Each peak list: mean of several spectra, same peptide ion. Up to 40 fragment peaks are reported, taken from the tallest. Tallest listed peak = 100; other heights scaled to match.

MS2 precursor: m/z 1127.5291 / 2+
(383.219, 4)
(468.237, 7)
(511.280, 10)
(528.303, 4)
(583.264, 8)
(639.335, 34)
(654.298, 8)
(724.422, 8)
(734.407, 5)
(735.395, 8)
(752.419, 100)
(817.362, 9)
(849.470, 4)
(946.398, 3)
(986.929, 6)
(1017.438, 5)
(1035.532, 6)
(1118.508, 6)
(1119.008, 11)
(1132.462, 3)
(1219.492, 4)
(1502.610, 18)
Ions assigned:
468.237,y4
583.264,y5 +D
654.298,y6 +A
817.362,y7 +Y
946.398,y8 +E
1017.438,y9 +A
1132.462,y10 +D
1219.492,y11 +S
1502.610,y14 +PGE
986.929,y18++
383.219,b4
511.280,b5 +Q
639.335,b6 +Q
752.419,b7 +L
849.470,b8 +P
1035.532,b10 +GE
734.407,b7-H2O
735.395,b7-NH3
724.422,a7
1118.508,parent-H2O++
1119.008,parent-NH3++
Best hit: APITQQLPGESDAEYADFSSK
ID confidence: firm
Alternatives: none
Formula: C98H148N24O37; Explained intensity: 98%

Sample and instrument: In terms of species, the sample is from Zea mays. The fragmentation method was CID.